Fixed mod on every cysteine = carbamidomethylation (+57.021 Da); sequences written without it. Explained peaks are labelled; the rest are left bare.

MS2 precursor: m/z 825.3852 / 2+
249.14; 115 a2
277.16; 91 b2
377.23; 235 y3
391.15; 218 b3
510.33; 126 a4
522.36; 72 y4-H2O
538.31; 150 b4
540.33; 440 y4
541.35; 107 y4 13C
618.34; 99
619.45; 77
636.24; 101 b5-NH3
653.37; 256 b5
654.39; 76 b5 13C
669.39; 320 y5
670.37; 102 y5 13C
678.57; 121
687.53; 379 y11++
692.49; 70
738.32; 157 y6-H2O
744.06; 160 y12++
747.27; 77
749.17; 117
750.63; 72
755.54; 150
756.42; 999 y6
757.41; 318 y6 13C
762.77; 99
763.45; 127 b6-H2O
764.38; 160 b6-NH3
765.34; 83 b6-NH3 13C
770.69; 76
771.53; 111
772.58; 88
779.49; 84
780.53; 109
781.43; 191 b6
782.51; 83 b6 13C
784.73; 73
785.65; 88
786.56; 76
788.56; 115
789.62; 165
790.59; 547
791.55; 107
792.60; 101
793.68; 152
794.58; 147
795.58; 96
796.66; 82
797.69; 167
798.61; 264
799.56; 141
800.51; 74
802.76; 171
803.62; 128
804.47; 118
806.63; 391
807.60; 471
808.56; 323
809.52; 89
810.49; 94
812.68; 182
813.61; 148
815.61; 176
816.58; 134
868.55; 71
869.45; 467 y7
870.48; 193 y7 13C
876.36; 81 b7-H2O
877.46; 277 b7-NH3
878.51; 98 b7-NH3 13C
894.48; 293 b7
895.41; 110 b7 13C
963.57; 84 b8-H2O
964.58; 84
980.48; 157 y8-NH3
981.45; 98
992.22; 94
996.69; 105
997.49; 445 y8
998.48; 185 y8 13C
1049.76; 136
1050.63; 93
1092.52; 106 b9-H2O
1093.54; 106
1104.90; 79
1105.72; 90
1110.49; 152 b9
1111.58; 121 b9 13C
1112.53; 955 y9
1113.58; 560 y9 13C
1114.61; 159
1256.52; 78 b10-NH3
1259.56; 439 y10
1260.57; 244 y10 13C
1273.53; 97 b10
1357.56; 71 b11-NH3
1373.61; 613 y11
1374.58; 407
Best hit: YLNFDQLSQ[Deamidated]YTEK
Match confidence: 0.99
PTMs: deamidation on Q9
Molecular formula: C75H108N16O26
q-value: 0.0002
Residues whose order the peaks leave open: T11-K13

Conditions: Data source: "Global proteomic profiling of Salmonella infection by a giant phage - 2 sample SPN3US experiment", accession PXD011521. Digestion protease: trypsin. Mass spectrometer: LTQ Orbitrap Velos. Fragment m/z values are accurate only to about 0.5.